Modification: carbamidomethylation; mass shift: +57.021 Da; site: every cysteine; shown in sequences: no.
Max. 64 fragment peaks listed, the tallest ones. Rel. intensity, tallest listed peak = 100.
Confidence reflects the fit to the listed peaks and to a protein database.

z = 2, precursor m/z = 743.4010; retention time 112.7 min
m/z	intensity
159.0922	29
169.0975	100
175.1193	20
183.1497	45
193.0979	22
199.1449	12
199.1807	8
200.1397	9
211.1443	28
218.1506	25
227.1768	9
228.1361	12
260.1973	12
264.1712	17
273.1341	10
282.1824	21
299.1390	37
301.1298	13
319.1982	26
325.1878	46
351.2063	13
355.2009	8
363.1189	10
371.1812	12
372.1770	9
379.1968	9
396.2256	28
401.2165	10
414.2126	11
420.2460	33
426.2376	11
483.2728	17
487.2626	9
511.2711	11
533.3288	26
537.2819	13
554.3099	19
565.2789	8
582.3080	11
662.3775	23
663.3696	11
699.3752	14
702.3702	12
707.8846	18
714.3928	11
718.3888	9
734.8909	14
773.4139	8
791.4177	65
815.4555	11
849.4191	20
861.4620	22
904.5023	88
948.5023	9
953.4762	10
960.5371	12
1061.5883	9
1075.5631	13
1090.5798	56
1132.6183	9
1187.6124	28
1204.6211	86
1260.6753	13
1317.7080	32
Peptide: APLNWLEELTTAK
Confidence in the match: 99%
Mods: none; Formula: C68H108N16O21; Calculated mass: 1484.7875 Da; Mass error: -0.0 ppm; Share of listed intensity explained: 71%; Source protein: Alpha-1,3/1,6-mannosyltransferase ALG2 (101737122, A0A8R1WKV1); Protein positions: 146-158; Neutral mass: 1484.787 Da; Residues whose order the peaks leave open: A12-K13
Interpreted peaks: 159.0922 = immonium W | 169.0975 = b2 | 183.1497 = int PL-28 | 200.1397 = y2-18 | 211.1443 = int PL | 218.1506 = y2 | 228.1361 = int LN | 264.1712 = b3-18 | 273.1341 = int NW-28 | 282.1824 = b3 | 301.1298 = int NW | 319.1982 = y3 | 325.1878 = int PLN | 372.1770 = int LEE | 379.1968 = b4-17 | 396.2256 = b4 | 414.2126 = int LNW | 420.2460 = y4 | 511.2711 = int PLNW | 533.3288 = y5 | 537.2819 = y9-17(2+) | 554.3099 = a5 | 565.2789 = b5-17 | 582.3080 = b5 | 662.3775 = y6 | 699.3752 = y12-17(2+) | 707.8846 = y12(2+) | 734.8909 = parent-17(2+) | 773.4139 = y7-18 | 791.4177 = y7 | 904.5023 = y8 | 953.4762 = b8 | 1090.5798 = y9 | 1204.6211 = y10 | 1317.7080 = y11

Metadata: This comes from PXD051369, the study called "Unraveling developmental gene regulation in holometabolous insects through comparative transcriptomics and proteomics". The sample comes from Bombyx mori. The sample: material: whole animal; time: pupa, day 3 post-pupation; stage: pupa. The proteins underwent trypsin digestion. Instrument and fragmentation method: Orbitrap Exploris 480, HCD.